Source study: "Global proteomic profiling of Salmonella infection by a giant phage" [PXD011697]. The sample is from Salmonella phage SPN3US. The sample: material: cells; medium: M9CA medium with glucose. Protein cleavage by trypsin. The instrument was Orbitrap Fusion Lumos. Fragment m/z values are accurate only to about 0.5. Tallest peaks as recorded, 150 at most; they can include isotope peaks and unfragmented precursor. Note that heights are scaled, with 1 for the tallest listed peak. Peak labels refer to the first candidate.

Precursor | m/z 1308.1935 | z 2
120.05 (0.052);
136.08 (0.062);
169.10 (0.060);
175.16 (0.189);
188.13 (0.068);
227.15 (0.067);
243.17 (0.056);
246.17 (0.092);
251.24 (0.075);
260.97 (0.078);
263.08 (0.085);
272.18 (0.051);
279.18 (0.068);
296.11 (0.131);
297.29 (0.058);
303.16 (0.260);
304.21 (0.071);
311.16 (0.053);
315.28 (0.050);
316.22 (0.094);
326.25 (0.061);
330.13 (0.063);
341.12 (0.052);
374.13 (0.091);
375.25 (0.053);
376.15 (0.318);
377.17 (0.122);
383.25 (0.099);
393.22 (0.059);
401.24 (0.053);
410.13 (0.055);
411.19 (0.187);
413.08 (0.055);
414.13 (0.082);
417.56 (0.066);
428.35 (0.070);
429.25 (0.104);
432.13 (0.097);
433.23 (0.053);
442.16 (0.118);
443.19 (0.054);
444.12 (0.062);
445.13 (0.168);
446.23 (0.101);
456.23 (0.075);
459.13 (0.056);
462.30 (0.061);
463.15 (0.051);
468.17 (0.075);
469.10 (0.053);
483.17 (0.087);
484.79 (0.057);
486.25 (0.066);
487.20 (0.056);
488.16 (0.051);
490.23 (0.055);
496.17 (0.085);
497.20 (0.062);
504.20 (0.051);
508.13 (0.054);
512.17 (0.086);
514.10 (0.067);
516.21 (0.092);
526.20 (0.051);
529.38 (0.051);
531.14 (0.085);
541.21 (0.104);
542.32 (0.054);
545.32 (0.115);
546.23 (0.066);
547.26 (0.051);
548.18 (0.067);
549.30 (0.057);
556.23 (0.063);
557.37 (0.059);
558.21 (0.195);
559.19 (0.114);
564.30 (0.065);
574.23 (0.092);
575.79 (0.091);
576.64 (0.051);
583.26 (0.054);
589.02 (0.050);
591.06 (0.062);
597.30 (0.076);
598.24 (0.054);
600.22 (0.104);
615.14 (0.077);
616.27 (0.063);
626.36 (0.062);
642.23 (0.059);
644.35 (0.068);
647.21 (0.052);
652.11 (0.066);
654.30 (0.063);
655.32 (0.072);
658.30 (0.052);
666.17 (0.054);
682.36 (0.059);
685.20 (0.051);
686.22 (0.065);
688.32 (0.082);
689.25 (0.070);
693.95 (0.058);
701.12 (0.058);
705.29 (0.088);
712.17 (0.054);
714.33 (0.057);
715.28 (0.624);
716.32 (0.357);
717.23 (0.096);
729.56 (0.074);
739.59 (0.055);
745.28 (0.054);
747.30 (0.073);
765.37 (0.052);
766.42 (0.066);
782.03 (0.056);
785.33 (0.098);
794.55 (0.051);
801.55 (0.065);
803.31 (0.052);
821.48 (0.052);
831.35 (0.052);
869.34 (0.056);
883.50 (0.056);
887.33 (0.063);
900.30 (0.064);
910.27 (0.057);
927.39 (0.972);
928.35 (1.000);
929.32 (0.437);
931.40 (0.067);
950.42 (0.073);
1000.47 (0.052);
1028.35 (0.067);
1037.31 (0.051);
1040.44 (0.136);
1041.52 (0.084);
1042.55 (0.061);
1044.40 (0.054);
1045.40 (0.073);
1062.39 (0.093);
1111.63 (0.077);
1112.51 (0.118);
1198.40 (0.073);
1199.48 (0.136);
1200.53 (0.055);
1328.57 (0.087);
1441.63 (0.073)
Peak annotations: 175.16 (y1) | 246.17 (y2) | 303.16 (y3) | 432.13 (y4) | 545.32 (y5) | 658.30 (y6) | 715.28 (y7) | 927.39 (y9) | 1040.44 (y10) | 1111.63 (y11) | 376.15 (b3) | 803.31 (b8) | 1062.39 (b11) | 414.13 (y4-H2O) | 243.17 (b2-H2O) | 558.21 (b5-H2O) | 785.33 (b8-H2O) | 1044.40 (b11-H2O) | 548.18 (a5) | 120.05 (Imm-F) | 716.32 (y7 13C) | 1041.52 (y10 13C)
Peptide call: LFDLSLGGMGALLESAIPDGLIEGAR - 0.98
Formula: C116H191N29O37S | Mass error: +1.8 ppm | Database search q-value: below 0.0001 | Measured neutral mass: 2614.372 Da